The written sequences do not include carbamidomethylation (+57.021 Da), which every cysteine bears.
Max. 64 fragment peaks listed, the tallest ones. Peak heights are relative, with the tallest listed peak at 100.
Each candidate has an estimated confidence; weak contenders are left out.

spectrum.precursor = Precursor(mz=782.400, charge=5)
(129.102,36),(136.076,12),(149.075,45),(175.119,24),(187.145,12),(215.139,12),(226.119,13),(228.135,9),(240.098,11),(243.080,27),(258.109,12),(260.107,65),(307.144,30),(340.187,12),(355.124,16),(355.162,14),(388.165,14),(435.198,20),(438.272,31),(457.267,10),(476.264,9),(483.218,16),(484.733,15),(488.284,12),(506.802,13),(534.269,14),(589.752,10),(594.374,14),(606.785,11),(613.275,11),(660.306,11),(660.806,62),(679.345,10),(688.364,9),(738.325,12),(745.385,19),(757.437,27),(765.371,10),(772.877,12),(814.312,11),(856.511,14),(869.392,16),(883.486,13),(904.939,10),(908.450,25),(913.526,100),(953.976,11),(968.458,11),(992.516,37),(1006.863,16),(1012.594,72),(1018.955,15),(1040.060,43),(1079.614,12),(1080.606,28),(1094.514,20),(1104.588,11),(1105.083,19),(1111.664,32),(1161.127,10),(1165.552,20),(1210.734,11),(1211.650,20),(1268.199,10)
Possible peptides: {"MQQENMKPQEQLTLEPYERDHAVVVGVYRPPPK selected as M+1": 0.90}
Calculated mass: 3905.9557 Da
Explained intensity: 54%
Cleavages seen: 15 of 32
Observed mass: 3906.964 Da (M+1 peak)
Ions assigned: 913.53 y8, 1012.59 y9, 260.11 b2, 1040.06 y18^2, 129.10 y1-18, 1111.66 y10, 438.27 y4, 757.44 y6, 243.08 b2-17, 1211.65 y21^2, 1105.08 y19^2 iso1, 483.22 int(PQEQ), 856.51 y7, 388.17 b3, 594.37 y5, 355.16 int(PQE), 226.12 int(PQ), 506.80 y9^2, 258.11 int(QE), 187.15 int(LT-28), 136.08 immonium Y, 340.19 int(LEP), 215.14 int(LT), 240.10 int(QE-18), 1104.59 y19^2, 1210.73 y11, 1161.13 y20^2, 457.27 y8^2, 1268.20 y22^2, 476.26 int(GVYR)

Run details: Sample organism: Homo sapiens. Sample details: clinical group: histologically normal; time: fetal; material: liver; extract: basic reversed-phase peptide fractionation; method: basic reversed-phase fractionation, LTQ Orbitrap Elite; fraction: 08. The peptides result from digestion with trypsin. The fragments were produced by HCD.